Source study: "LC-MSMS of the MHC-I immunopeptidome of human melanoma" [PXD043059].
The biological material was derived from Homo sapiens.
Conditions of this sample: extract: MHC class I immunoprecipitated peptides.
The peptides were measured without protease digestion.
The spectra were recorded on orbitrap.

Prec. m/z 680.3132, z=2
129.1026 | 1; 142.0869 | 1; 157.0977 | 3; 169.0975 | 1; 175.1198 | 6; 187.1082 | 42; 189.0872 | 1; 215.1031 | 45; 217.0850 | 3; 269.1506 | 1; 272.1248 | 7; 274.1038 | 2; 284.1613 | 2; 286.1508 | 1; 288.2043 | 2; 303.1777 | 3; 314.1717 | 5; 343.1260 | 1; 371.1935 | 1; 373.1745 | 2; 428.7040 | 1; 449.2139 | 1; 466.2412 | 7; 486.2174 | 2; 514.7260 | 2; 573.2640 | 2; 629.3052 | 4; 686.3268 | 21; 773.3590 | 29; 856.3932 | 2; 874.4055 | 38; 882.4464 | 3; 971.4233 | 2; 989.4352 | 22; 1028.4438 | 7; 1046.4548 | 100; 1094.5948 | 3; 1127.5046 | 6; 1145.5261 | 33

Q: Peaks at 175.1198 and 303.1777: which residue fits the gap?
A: That is a gap of 128.0579, so it matches glutamine (Q) (residue mass 128.0586).

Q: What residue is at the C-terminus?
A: Arginine, symbol R.

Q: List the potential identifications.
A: DVVGDTSGYYQR (very strong, 99%)

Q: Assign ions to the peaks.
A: internal VG-CO = 129.10 | internal VG = 157.10 | y1 = 175.12 | a2 = 187.11 | internal TS = 189.09 | b2 = 215.10 | internal VGD = 272.12 | internal GDT = 274.10 | y2-NH3 = 286.15 | y2 = 303.18 | b3 = 314.17 | b4 = 371.19 | internal VGDT = 373.17 | y7-H2O 2+ = 428.70 | y3-NH3 = 449.21 | y3 = 466.24 | b5 = 486.22 | y9-H2O 2+ = 514.73 | y10 2+ = 573.26 | y4 = 629.31 | y5 = 686.33 | y6 = 773.36 | y7-H2O = 856.39 | y7 = 874.41 | y8-H2O = 971.42 | y8 = 989.44 | y9-H2O = 1028.44 | y9 = 1046.45 | y10-H2O = 1127.50 | y10 = 1145.53

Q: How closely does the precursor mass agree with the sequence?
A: The theoretical m/z is 680.3124, which gives an error of +1.2 ppm.

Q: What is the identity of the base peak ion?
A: The ion y9 accounts for m/z 1046.4548: the last 9 residues (GDTSGYYQR), charge 1+.

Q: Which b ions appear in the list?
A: b2, b3, b4 and b5.

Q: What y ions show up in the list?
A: y1, y2, y3, y4, y5, y6, y7, y8, y9 and y10.